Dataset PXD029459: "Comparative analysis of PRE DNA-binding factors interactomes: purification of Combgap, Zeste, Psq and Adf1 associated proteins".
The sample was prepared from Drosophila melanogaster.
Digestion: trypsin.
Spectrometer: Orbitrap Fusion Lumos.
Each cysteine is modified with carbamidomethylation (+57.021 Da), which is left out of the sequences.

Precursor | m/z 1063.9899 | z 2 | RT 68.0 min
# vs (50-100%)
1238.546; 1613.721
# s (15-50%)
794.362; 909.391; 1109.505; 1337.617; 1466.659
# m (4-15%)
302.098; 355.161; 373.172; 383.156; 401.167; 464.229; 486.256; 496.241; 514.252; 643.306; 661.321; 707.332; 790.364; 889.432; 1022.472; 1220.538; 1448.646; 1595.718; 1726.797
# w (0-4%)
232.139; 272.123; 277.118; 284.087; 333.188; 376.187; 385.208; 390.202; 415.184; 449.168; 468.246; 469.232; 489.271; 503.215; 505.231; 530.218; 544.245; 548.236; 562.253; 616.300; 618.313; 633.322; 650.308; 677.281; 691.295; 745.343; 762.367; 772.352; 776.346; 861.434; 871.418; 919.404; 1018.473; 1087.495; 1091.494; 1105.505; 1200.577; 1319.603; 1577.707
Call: EGDVIFEVESIDSGWMTGR (firm, 99%)
PTMs: none; Error: +1.2 ppm; Taxon: Drosophila melanogaster; Order taken from the database: E1-D3, G18-R19
Fragment ions:
- 232.139: y2
- 272.123: internal GDV
- 277.118: internal FE
- 284.087: b3-H2O
- 302.098: b3
- 333.188: y3
- 373.172: a4
- 376.187: internal FEV
- 383.156: b4-H2O
- 385.208: internal GDVI
- 390.202: internal IFE
- 401.167: b4
- 464.229: y4
- 486.256: a5
- 489.271: internal VIFE
- 496.241: b5-H2O
- 505.231: internal FEVE
- 514.252: b5
- 633.322: a6
- 643.306: b6-H2O
- 650.308: y5
- 661.321: b6
- 707.332: y6
- 762.367: a7
- 772.352: b7-H2O
- 776.346: y7-H2O
- 790.364: b7
- 794.362: y7
- 861.434: a8
- 871.418: b8-H2O
- 889.432: b8
- 909.391: y8
- 1018.473: b9
- 1022.472: y9
- 1087.495: b10-H2O
- 1091.494: y10-H2O
- 1105.505: b10
- 1109.505: y10
- 1200.577: b11-H2O
- 1220.538: y11-H2O
- 1238.546: y11
- 1319.603: y12-H2O
- 1337.617: y12
- 1448.646: y13-H2O
- 1466.659: y13
- 1595.718: y14-H2O
- 1613.721: y14
- 1726.797: y15